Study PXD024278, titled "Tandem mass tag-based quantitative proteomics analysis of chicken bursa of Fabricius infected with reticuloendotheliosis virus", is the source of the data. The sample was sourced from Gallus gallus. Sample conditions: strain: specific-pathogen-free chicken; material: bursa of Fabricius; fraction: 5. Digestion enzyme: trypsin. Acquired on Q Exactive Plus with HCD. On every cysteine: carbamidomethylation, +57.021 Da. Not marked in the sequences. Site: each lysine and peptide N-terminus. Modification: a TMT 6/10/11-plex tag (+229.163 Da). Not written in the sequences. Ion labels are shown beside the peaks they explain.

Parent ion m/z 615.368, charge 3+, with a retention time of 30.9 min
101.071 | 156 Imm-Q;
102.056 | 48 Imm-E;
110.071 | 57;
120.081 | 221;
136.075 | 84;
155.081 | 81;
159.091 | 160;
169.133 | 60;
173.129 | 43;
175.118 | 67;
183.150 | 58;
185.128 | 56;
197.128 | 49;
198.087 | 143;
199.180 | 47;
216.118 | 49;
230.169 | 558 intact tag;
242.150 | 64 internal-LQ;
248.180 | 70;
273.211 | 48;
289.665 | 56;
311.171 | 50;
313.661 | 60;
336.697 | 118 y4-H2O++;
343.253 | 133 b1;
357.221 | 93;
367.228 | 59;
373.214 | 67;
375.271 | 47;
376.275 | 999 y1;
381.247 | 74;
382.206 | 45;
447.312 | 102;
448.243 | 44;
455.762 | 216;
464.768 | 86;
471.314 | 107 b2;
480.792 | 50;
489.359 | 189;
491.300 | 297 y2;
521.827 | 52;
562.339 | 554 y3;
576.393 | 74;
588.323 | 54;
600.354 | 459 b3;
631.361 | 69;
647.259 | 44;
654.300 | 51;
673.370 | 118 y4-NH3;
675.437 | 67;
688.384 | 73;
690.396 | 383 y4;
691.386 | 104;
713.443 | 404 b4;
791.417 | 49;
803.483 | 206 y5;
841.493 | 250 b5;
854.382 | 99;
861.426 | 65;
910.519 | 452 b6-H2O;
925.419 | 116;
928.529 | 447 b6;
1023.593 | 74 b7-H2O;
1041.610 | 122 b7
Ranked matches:
- IQELQSIIQADK - 99%
Modified residues: only the fixed ones | Theoretical neutral mass: 1843.0821 Da | Measured neutral mass: 1843.082 Da